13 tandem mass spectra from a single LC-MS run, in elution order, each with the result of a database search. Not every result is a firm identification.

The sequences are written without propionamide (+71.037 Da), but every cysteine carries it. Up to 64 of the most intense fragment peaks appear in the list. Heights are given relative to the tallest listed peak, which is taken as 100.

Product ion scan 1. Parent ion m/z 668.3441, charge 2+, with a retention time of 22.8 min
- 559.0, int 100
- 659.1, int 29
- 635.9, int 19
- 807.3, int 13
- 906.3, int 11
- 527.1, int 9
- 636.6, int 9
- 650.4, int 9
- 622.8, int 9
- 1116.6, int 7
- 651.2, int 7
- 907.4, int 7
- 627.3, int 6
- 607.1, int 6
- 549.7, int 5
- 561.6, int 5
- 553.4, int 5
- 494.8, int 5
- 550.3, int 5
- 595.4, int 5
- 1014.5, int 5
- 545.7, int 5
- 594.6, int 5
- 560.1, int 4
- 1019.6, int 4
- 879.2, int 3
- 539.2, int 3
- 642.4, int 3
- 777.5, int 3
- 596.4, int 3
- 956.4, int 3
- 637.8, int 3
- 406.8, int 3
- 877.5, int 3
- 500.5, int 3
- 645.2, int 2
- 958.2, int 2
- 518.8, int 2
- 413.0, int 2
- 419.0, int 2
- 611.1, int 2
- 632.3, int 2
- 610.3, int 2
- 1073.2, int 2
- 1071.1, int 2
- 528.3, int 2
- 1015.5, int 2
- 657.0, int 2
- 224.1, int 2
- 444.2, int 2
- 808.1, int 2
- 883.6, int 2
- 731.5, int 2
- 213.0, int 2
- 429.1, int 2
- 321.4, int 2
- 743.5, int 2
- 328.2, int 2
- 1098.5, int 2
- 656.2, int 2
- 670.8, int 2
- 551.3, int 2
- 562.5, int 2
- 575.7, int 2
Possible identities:
  FAPIVTM[+15.9949]THSSK as its M+1 isotope (confidence 0.90)
  FAPIVTMTH[+15.9949]SSK as its M+1 isotope (confidence 0.10)
Positional isomers that this scan does not fully resolve.
Calculated mass: 1333.6700 Da | Backbone bonds with an ion: 6 of 11 | Protein match: ABC transporter substrate-binding protein (CPZ25_008150, A0A4P9C9G0) | Neutral mass: 1334.674 Da (M+1 peak)
Annotated peaks, taking the likeliest candidate: 559.0 [y10^2+ or y5], 659.1 [precursor-H2O^2+], 807.3 [y7], 808.1 [y7 M+1], 877.5 [b8], 906.3 [y8], 907.4 [y8 M+1], 1014.5 [b9], 1015.5 [b9 M+1], 1019.6 [y9], 1116.6 [y10]

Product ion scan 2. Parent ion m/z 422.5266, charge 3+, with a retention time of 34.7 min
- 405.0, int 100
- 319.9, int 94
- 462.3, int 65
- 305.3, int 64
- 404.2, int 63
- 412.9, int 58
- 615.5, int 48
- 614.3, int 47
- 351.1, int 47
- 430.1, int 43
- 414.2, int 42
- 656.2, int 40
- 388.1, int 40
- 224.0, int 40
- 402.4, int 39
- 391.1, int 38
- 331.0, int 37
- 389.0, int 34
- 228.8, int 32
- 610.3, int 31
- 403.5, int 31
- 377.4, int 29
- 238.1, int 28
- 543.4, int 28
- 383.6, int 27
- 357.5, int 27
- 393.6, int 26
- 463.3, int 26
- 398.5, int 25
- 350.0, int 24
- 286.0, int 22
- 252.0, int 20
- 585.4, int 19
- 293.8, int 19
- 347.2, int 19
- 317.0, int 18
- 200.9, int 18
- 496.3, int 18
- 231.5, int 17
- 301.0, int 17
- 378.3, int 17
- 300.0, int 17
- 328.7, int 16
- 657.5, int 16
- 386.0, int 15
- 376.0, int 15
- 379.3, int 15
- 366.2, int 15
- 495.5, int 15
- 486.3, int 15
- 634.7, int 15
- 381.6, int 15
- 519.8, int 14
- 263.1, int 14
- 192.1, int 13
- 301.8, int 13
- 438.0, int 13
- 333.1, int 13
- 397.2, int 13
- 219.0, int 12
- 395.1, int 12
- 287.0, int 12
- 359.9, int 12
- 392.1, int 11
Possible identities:
  ANHFDAFADEK as its M+1 isotope (confidence 0.90)
Calculated mass: 1263.5520 Da | Backbone bonds with an ion: 3 of 10 | Protein match: Phosphoglucomutase (CPZ25_010905, A0A4P9C8Q9) | Neutral mass: 1264.558 Da (M+1 peak)
Annotated peaks: 305.3 [y5^2+], 328.7 [b6^2+], 391.1 [y3], 392.1 [y3 M+1], 402.4 [b7^2+], 438.0 [b8^2+], 462.3 [y4], 463.3 [y4 M+1], 656.2 [b6]

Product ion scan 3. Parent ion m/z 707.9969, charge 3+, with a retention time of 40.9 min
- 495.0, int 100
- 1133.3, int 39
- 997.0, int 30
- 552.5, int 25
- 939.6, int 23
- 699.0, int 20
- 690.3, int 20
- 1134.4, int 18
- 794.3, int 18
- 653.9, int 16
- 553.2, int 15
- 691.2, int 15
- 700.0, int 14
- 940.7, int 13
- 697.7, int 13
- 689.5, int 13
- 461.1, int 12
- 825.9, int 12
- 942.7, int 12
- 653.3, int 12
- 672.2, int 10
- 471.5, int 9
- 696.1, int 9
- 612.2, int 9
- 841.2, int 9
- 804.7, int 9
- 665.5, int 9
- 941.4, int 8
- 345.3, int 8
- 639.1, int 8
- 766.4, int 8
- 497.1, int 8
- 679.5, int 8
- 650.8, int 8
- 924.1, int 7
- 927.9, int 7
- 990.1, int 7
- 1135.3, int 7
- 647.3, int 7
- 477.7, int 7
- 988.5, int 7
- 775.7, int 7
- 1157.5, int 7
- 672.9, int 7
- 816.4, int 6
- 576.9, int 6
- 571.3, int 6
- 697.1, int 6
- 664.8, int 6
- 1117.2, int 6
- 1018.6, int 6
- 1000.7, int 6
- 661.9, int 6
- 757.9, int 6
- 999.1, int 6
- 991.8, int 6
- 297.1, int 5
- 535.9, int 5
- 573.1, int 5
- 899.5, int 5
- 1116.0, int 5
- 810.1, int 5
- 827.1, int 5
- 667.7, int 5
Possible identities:
  KDNLTEDSDDPSDVLCRK as its M+1 isotope (confidence 0.99)
Calculated mass: 2119.9692 Da | Backbone bonds with an ion: 9 of 17 | Protein match: Uncharacterized protein (CPZ25_005900, A0A2A5T8K4) | Neutral mass: 2120.969 Da (M+1 peak)
Annotated peaks: 345.3 [y5^2+], 471.5 [b4], 495.0 [y8^2+], 552.5 [y9^2+], 689.5 [y5], 766.4 [b14^2+ or y13-H2O^2+], 775.7 [y13^2+], 804.7 [y6], 816.4 [b7], 825.9 [y14^2+], 939.6 [y16^2+], 997.0 [y17^2+], 1018.6 [b9], 1133.3 [b10], 1134.4 [b10 M+1]

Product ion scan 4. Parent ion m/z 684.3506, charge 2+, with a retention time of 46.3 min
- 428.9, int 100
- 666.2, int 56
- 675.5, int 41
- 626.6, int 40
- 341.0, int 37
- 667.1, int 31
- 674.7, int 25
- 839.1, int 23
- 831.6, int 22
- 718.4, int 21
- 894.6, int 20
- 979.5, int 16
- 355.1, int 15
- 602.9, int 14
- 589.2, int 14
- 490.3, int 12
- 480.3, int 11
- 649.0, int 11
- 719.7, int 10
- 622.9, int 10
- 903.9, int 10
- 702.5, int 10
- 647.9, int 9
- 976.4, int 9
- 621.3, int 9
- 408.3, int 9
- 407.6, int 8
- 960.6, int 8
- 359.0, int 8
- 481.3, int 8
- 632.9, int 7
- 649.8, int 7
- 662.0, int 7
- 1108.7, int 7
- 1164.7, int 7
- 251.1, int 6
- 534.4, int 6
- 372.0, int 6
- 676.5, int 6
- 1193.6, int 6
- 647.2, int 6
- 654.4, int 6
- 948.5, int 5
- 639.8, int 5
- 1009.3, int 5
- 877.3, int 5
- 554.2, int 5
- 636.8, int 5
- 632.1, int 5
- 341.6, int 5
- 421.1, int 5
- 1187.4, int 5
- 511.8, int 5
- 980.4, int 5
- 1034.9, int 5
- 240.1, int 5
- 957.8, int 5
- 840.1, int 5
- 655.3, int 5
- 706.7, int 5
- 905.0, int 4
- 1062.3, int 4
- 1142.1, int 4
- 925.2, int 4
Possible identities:
  DYEKLEVVTDR as its M+1 isotope (confidence 0.99)
Calculated mass: 1365.6776 Da | Backbone bonds with an ion: 7 of 10 | Protein match: Bifunctional purine biosynthesis protein PurH (purH, A0A4P9C793) | Neutral mass: 1366.687 Da (M+1 peak)
Annotated peaks: 251.1 [a2], 408.3 [b3], 480.3 [y8^2+], 490.3 [y4], 589.2 [y5], 621.3 [a5], 626.6 [y10^2+], 632.1 [b5-NH3], 674.7 [precursor-H2O^2+], 718.4 [y6], 831.6 [y7], 877.3 [b7], 948.5 [a8], 976.4 [b8]

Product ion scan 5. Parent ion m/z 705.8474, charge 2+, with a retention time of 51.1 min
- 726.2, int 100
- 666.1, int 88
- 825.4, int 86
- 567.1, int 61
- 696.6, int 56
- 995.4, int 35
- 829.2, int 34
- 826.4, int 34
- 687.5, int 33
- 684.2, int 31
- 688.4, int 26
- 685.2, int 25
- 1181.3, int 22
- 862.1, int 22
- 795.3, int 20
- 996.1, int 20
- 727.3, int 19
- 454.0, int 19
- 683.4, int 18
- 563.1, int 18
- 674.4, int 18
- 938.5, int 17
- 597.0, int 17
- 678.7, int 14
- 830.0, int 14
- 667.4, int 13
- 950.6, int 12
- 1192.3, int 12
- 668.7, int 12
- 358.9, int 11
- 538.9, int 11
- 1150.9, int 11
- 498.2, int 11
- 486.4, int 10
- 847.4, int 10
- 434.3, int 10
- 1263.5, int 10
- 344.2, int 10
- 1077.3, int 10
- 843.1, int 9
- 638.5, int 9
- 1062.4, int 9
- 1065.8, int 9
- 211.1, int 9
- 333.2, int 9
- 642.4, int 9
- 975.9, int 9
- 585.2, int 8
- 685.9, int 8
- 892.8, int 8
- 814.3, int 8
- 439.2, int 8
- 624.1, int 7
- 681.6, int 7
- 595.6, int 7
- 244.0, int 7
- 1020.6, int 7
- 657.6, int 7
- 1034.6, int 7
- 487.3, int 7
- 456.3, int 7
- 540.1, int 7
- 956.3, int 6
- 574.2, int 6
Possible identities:
  EVDAGLVYETDAK as its M+1 isotope (confidence 0.99)
Calculated mass: 1408.6722 Da | Backbone bonds with an ion: 11 of 12 | Protein match: Molybdate ABC transporter substrate-binding protein (modA, A0A4P9C5A6) | Neutral mass: 1409.680 Da (M+1 peak)
Annotated peaks: 211.1 [b2-H2O], 333.2 [y3], 344.2 [b3], 434.3 [y4], 454.0 [b5-H2O], 498.2 [y9^2+], 563.1 [y5], 567.1 [b6-H2O], 585.2 [b6], 666.1 [b7-H2O], 684.2 [b7], 696.6 [precursor-H2O^2+], 726.2 [y6], 727.3 [y6 M+1], 825.4 [y7], 826.4 [y7 M+1], 829.2 [b8-H2O], 830.0 [b8-H2O M+1], 847.4 [b8], 938.5 [y8], 995.4 [y9], 1077.3 [b10], 1181.3 [y11], 1192.3 [b11], 1263.5 [b12]

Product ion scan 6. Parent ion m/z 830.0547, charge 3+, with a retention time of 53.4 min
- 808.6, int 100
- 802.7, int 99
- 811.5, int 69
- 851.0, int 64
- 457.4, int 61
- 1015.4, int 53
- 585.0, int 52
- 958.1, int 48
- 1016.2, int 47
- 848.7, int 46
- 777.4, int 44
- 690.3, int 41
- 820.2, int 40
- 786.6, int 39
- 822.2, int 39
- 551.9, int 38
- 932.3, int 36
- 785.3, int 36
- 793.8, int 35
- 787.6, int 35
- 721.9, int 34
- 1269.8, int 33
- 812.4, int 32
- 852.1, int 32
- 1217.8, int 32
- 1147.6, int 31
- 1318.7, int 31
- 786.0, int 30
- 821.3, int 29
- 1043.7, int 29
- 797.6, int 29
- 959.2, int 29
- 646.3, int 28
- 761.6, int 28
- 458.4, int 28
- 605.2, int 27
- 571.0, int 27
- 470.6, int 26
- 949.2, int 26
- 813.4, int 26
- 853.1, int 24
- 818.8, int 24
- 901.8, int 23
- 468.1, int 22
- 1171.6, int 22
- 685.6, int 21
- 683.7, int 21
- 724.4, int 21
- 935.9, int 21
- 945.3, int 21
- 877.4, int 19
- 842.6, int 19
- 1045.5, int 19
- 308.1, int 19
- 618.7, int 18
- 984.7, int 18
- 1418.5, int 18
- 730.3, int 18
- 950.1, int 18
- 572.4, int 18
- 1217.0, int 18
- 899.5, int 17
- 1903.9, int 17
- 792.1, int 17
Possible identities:
  KGYM[+15.9949]TTVHAYTGDQMTLDGPQR as its M+2 isotope (confidence 0.98)
Calculated mass: 2485.1366 Da | Backbone bonds with an ion: 10 of 21 | Protein match: Glyceraldehyde-3-phosphate dehydrogenase (gap, A0A4P9CD46) | Neutral mass: 2487.142 Da (M+2 peak)
Annotated peaks: 457.4 [y4], 468.1 [b8^2+], 572.4 [y5], 585.0 [b10^2+], 685.6 [y6], 785.3 [b14^2+], 786.6 [y7], 797.6 [b7], 851.0 [b15^2+], 899.5 [y8-H2O], 901.8 [b16^2+], 949.2 [b17-H2O^2+], 958.1 [b17^2+], 1015.4 [b18^2+], 1045.5 [y9], 1147.6 [b21-H2O^2+], 1217.8 [y11], 1269.8 [b11], 1318.7 [y12]

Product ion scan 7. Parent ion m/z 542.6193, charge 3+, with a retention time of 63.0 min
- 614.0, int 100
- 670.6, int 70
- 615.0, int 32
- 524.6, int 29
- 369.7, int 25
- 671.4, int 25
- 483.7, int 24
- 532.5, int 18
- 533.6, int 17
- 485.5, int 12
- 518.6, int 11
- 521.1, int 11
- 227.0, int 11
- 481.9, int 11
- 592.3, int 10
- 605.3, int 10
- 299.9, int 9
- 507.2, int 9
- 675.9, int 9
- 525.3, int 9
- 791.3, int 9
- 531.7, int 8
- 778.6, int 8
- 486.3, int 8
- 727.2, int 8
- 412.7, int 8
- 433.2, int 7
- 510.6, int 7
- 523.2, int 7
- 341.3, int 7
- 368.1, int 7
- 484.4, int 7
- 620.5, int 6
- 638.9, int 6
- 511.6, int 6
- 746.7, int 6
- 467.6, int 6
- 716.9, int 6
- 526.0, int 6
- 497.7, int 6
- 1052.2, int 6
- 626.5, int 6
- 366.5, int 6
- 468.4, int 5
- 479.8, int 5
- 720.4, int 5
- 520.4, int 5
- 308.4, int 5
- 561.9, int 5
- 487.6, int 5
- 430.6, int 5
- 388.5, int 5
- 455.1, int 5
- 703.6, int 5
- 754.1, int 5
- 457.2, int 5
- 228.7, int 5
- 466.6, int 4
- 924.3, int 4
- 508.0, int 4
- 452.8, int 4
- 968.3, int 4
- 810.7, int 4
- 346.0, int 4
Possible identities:
  GDILFINDRDKYR as its M+1 isotope (confidence 0.98)
Calculated mass: 1623.8369 Da | Backbone bonds with an ion: 4 of 12 | Protein match: Thymidine kinase (CPZ25_018235, A0A4P9CBW5) | Neutral mass: 1624.836 Da (M+1 peak)
Annotated peaks: 369.7 [y5^2+], 483.7 [y7^2+], 531.7 [y8-NH3^2+ or y8-H2O^2+], 614.0 [y9^2+], 670.6 [y10^2+], 720.4 [y5-NH3]

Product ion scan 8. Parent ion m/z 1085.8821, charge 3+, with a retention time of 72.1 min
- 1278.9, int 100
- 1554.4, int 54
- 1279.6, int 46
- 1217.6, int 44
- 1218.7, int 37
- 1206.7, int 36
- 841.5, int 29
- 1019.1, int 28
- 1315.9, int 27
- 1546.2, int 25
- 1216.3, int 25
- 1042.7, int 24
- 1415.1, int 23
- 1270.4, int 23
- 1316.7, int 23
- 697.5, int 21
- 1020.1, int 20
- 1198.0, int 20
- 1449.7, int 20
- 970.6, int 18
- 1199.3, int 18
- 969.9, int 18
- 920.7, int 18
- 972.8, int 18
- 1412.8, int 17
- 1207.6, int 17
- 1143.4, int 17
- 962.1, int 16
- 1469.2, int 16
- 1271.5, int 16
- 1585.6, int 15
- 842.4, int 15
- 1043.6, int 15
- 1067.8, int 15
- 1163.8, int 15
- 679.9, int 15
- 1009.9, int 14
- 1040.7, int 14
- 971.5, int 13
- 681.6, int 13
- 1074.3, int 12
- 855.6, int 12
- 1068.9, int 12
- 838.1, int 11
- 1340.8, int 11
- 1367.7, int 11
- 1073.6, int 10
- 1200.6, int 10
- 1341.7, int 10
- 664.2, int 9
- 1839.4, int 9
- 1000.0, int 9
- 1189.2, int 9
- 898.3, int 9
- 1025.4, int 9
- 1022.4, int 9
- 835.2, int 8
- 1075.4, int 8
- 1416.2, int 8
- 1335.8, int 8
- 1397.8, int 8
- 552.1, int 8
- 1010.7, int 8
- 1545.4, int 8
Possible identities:
  AGAGVNNIPLDKCSEQGIVVCNSPGANAN[+0.9840]AVK as its M+2 isotope (confidence 0.35)
  AGAGVNNIPLDKCSEQGIVVCNSPGAN[+0.9840]ANAVK as its M+2 isotope (confidence 0.30)
  AGAGVNNIPLDKCSEQGIVVCN[+0.9840]SPGANANAVK as its M+2 isotope (confidence 0.20)
Protein match: D-3-phosphoglycerate dehydrogenase (CPZ25_016590, A0A4P9CDB3) | Neutral mass: 3254.624 Da (M+2 peak)
Annotated peaks, taking the likeliest candidate: 697.5 [b8], 835.2 [b16^2+], 969.9 [b19^2+], 1000.0 [y28^3+], 1019.1 [b20^2+ or y29^3+], 1200.6 [y12-NH3], 1206.7 [b23^2+], 1217.6 [y12], 1218.7 [y12 M+1], 1270.4 [y24-H2O^2+], 1278.9 [y24^2+], 1335.8 [y25^2+], 1397.8 [y14-H2O], 1449.7 [y27^2+], 1469.2 [b29^2+], 1545.4 [b31-H2O^2+], 1554.4 [b31^2+]

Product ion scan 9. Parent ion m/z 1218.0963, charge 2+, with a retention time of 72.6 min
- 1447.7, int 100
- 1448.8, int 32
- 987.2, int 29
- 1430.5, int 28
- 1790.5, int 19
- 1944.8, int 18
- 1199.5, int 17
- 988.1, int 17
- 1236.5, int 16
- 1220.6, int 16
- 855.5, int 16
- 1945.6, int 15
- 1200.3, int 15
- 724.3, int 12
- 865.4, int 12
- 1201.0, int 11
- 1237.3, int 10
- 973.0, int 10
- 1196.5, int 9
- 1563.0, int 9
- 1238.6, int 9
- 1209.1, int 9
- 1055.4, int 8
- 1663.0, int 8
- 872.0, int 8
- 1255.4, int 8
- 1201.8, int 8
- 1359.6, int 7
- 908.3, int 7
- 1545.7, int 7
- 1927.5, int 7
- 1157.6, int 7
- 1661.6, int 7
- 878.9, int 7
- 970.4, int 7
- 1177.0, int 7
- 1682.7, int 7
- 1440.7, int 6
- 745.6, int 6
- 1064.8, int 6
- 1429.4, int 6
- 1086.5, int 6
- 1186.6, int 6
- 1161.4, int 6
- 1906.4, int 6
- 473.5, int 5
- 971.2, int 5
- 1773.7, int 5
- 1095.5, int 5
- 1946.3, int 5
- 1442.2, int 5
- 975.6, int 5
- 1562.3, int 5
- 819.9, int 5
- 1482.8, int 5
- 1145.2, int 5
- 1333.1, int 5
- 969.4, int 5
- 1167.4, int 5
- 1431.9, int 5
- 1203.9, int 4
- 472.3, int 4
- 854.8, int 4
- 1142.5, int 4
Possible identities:
  INSTLDEVDPDNKQIFDQNTK as its M+1 isotope (confidence 0.99)
Calculated mass: 2433.1660 Da | Backbone bonds with an ion: 7 of 20 | Protein match: Zinc ABC transporter substrate-binding protein (CPZ25_015310, A0A4P9CAK8) | Neutral mass: 2434.178 Da (M+1 peak)
Annotated peaks: 724.3 [y12^2+], 855.5 [b8-NH3], 865.4 [y7], 969.4 [b9-H2O], 970.4 [b9-NH3], 973.0 [b17^2+], 987.2 [b9], 988.1 [b9 M+1], 1199.5 [b11], 1200.3 [b11 M+1], 1430.5 [y12-NH3], 1447.7 [y12], 1448.8 [y12 M+1], 1545.7 [y13-NH3], 1661.6 [y14], 1682.7 [b15], 1773.7 [y15-NH3], 1790.5 [y15], 1944.8 [b17], 1945.6 [b17 M+1]

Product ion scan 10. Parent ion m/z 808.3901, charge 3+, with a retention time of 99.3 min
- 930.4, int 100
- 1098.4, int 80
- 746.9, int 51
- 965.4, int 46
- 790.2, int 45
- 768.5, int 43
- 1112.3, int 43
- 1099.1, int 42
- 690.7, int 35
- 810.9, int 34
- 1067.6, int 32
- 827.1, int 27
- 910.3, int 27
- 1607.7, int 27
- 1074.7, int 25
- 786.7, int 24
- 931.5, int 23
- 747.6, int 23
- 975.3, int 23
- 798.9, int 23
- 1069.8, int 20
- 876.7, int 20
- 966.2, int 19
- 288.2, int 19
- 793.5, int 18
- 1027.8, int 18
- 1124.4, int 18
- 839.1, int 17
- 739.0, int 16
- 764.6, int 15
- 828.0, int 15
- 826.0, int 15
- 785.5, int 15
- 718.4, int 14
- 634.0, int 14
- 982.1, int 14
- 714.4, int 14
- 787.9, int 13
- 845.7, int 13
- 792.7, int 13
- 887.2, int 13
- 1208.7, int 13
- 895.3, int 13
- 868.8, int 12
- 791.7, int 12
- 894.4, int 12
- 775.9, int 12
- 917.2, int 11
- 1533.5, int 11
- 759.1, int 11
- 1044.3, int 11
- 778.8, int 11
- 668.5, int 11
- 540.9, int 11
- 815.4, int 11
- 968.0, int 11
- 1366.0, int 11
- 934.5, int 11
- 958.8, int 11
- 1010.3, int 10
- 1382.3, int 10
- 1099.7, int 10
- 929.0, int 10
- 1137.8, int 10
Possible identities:
  LLDFDEPVHAAGNIDPEDADIR as its M+1 isotope (confidence 0.98)
Calculated mass: 2421.1448 Da | Backbone bonds with an ion: 13 of 21 | Protein match: ABC transporter ATP-binding protein/permease (CPZ25_006135, A0A4P9C6B4) | Neutral mass: 2422.148 Da (M+1 peak)
Annotated peaks: 288.2 [y2], 690.7 [b13^2+], 718.4 [y6], 746.9 [b14^2+], 747.6 [y14^2+], 815.4 [y7], 845.7 [y16^2+], 910.3 [y17^2+], 930.4 [y8], 931.5 [y8 M+1], 975.3 [b18^2+], 1010.3 [b19^2+], 1098.4 [y20^2+], 1124.4 [b21^2+], 1208.7 [b11], 1607.7 [b15]

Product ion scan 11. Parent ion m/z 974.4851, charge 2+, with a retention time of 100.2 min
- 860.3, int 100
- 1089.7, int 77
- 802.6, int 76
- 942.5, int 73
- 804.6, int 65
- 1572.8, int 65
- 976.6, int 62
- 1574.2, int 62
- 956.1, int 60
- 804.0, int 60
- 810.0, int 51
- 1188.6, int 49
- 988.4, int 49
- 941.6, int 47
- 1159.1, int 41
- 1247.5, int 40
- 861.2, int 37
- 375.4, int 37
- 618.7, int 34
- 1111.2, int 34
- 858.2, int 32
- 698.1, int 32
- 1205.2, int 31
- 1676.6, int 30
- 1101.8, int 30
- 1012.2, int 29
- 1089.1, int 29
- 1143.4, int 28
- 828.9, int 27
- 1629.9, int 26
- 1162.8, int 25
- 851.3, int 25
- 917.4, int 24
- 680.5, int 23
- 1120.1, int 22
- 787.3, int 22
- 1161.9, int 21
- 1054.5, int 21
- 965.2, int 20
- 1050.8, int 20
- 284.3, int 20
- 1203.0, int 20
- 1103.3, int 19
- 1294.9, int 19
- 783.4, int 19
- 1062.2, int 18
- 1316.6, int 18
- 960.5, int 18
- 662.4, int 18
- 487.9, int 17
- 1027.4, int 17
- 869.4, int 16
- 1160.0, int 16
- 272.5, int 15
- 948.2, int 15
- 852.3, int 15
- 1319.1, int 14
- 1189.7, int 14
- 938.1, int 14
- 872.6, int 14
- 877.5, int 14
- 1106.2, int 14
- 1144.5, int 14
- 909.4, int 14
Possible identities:
  VQM[+15.9949]PCLVTALGEMNTPR as its M+1 isotope (confidence 0.99)
Calculated mass: 1945.9424 Da | Backbone bonds with an ion: 7 of 16 | Protein match: Electron transfer flavoprotein small subunit (CPZ25_015215, A0A4P9CAI9) | Neutral mass: 1946.956 Da (M+1 peak)
Annotated peaks: 375.4 [b3], 787.3 [y7-NH3 or y14^2+], 804.6 [y7], 860.3 [y15^2+], 917.4 [y8], 965.2 [precursor-H2O^2+], 988.4 [y9], 1089.7 [y10], 1143.4 [b10], 1144.5 [b10 M+1], 1188.6 [y11], 1189.7 [y11 M+1], 1572.8 [y14]

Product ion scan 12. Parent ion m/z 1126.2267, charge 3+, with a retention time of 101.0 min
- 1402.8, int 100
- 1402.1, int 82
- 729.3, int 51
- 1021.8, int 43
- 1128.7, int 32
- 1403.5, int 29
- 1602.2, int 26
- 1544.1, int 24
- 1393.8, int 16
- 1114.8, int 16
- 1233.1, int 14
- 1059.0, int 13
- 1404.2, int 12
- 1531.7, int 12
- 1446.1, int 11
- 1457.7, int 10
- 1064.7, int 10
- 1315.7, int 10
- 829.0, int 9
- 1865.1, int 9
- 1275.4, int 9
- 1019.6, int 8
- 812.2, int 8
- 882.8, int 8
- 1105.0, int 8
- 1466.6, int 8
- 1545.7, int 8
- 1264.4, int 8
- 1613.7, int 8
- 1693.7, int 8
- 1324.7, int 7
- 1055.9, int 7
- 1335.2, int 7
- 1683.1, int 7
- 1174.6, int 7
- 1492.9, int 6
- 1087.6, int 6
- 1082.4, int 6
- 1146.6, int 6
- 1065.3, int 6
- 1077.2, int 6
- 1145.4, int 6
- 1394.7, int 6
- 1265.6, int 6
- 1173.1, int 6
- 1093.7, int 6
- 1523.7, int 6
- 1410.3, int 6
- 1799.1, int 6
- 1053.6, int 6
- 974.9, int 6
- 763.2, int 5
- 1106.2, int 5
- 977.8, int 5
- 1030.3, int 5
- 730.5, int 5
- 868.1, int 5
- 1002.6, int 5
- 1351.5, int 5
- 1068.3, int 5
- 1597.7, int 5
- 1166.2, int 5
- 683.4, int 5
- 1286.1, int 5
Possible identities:
  ALEMKPLETQENQVANWEYATTVPVKDDR as its M+1 isotope (confidence 0.75)
  ALEMKPLETQ[+0.9840]ENQVANWEYATTVPVKDDR (confidence 0.05)
Deamidation and a 13C precursor both add about 1 Da.
Neutral mass: 3375.658 Da (M+1 peak)
Annotated peaks, taking the likeliest candidate: 729.3 [y6], 730.5 [y6 M+1], 882.8 [y15^2+], 1021.8 [y26^3+], 1053.6 [y18^2+], 1064.7 [y27^3+], 1233.1 [y21^2+], 1393.8 [y12], 1394.7 [y12 M+1], 1402.1 [y24^2+], 1531.7 [y26^2+], 1544.1 [b27^2+], 1693.7 [y14]

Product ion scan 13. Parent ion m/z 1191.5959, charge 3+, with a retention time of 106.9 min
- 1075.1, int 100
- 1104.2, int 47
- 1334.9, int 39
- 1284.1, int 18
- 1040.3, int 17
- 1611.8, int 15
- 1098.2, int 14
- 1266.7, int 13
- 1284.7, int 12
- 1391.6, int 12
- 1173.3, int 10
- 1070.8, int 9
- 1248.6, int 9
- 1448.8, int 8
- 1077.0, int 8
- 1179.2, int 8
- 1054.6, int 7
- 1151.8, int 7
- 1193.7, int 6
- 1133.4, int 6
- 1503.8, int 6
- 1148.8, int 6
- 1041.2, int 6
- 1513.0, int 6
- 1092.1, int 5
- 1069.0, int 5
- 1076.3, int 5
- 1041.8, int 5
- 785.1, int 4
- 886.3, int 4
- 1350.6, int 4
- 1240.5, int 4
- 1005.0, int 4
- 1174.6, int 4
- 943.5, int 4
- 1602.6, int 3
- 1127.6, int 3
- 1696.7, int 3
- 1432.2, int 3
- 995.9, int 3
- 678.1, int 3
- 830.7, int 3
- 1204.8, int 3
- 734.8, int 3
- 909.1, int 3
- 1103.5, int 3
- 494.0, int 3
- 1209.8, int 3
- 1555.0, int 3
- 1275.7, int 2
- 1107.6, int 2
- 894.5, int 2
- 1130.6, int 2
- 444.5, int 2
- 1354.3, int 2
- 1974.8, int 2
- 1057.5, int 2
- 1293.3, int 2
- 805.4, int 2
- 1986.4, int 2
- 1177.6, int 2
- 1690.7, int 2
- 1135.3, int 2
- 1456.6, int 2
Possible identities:
  DFSPTQDITAQDIQENEATISNIPINDQKPTK as its M+1 isotope (confidence 0.90)
Calculated mass: 3570.7326 Da | Backbone bonds with an ion: 13 of 31 | Protein match: UPF0182 protein CPZ25_011895 (CPZ25_011895, A0A4P9C8Z3) | Neutral mass: 3571.766 Da (M+1 peak)
Annotated peaks: 678.1 [y12^2+], 785.1 [y14^2+], 943.5 [y8], 1040.3 [y9], 1041.2 [y9 M+1], 1070.8 [y19^2+], 1075.1 [y29^3+], 1076.3 [b10], 1098.2 [y30-H2O^3+], 1104.2 [y30^3+], 1248.6 [y22^2+], 1266.7 [b23^2+], 1284.1 [y23^2+], 1334.9 [y24^2+], 1391.6 [y25^2+], 1448.8 [y26^2+], 1503.8 [y27-H2O^2+], 1513.0 [y27^2+], 1611.8 [y29^2+]

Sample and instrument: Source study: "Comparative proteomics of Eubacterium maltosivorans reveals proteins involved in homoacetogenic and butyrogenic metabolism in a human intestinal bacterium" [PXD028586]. The material is from Eubacterium maltosivorans. Conditions of this sample: material: cells; time: late exponential phase. Digestion enzyme: trypsin. MS instrument: LTQ Orbitrap | fragmentation: CID. Expect fragment mass errors of up to 0.5 m/z.